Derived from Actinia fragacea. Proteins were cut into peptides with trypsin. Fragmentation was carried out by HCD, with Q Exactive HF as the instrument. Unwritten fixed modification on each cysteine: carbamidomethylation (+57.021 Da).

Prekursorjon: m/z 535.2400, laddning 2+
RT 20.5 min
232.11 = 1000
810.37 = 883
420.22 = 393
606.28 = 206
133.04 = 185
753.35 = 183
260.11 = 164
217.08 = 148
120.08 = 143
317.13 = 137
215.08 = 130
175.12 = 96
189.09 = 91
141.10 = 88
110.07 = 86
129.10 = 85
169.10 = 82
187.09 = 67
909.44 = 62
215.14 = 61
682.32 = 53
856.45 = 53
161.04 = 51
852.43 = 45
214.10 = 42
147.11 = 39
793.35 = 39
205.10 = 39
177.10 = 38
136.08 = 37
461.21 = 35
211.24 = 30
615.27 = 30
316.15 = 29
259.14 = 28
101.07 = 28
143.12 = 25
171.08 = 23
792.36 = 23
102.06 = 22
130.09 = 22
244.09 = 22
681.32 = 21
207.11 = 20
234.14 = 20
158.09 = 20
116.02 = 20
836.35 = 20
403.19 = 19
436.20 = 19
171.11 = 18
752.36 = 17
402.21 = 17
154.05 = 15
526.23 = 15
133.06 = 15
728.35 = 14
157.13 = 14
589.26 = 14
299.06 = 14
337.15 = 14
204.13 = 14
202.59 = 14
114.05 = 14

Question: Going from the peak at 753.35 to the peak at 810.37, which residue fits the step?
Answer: A gap of 57.02 fits glycine (G), residue mass 57.02.

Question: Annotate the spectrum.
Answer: 175.12 y1 +R, 420.22 y4 +GST, 606.28 y6 +AD, 753.35 y7 +F, 810.37 y8 +G, 909.44 y9 +V, 260.11 b2 +CV, 317.13 b3 +G, 158.09 y1-17, 259.14 y2-17, 402.21 y4-18, 403.19 y4-17, 589.26 y6-17, 792.36 y8-18, 793.35 y8-17, 133.04 a1, 232.11 a2, 526.23 parent-18^2, 171.08 ST-18 internal, 177.10 GF-28 internal, 189.09 ST internal, 205.10 GF internal, 244.09 ADG internal, 120.08 immonium F

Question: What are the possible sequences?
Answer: CVGFADGSTR, very high